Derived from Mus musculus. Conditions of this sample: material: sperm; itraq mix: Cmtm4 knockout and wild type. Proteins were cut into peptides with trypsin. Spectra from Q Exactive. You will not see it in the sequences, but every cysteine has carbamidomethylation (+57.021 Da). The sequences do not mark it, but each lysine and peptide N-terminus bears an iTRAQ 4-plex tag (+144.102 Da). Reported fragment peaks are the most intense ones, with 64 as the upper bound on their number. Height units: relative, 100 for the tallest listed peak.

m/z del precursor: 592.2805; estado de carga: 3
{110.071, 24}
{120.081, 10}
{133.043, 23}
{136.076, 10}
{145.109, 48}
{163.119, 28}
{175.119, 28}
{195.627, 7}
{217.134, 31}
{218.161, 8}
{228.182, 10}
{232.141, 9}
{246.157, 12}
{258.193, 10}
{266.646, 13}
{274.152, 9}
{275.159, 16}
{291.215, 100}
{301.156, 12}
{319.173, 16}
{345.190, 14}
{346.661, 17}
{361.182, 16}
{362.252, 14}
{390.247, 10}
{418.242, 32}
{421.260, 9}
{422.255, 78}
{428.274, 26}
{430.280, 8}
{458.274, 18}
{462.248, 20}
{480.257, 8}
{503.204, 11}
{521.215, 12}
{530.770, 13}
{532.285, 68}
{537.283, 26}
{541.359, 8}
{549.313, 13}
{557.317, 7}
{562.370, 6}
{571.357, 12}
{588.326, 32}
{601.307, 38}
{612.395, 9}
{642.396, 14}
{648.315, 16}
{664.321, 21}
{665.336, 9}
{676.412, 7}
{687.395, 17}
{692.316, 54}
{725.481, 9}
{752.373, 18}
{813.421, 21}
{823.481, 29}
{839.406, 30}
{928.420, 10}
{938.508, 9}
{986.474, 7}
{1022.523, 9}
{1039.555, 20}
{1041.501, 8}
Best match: SSVNCPFSSQDMK
Conf.: 0.99
PTMs: only the fixed ones
Molecular formula: C68[13C]6H119N19[15N]2O25S2
Matched intensity: 46%
Species: Mus musculus
Order not shown by the fragments: none
Assigned peaks: 291.215 = y1; 422.255 = y2; 537.283 = y3; 665.336 = y4; 752.373 = y5; 839.406 = y6; 986.474 = y7; 232.141 = b1; 319.173 = b2; 418.242 = b3; 532.285 = b4; 692.316 = b5; 648.315 = y4-NH3; 390.247 = a3; 664.321 = a5; 120.081 = immonium F; 133.043 = immonium C(cam); 145.109 = cleaved tag